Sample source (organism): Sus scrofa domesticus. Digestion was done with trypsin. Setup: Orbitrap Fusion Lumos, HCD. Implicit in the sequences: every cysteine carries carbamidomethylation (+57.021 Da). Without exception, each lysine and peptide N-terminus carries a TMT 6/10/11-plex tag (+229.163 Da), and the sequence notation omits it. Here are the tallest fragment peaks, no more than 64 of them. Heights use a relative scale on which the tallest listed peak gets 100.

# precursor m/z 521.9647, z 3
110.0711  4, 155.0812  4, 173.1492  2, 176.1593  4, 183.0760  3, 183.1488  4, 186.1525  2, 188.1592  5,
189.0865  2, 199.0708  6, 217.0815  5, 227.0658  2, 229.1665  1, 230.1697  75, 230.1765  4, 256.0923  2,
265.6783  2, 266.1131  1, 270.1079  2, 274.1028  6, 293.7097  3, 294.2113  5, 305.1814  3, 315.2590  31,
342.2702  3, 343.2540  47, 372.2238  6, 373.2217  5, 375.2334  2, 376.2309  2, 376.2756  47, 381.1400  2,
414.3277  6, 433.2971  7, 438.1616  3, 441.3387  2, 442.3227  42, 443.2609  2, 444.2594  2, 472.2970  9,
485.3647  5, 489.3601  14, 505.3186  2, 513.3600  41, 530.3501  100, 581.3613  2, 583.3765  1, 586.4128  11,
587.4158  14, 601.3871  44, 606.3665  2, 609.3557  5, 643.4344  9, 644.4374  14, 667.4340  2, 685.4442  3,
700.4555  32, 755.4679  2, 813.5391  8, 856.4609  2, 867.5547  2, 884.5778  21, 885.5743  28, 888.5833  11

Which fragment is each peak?
230.1697 whole tag, 343.2540 b1, 376.2756 y1, 315.2590 a1, 472.2970 b2, 609.3557 b3, 110.0711 immonium H, 305.1814 b3^2, 606.3665 y3, 505.3186 y2, 581.3613 a3, 856.4609 y5

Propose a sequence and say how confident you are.
IEHVSYTEK - 0.99

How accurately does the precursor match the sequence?
Calculation gives m/z 521.9643, hence an error of +0.8 ppm.

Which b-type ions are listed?
b1, b2 and b3.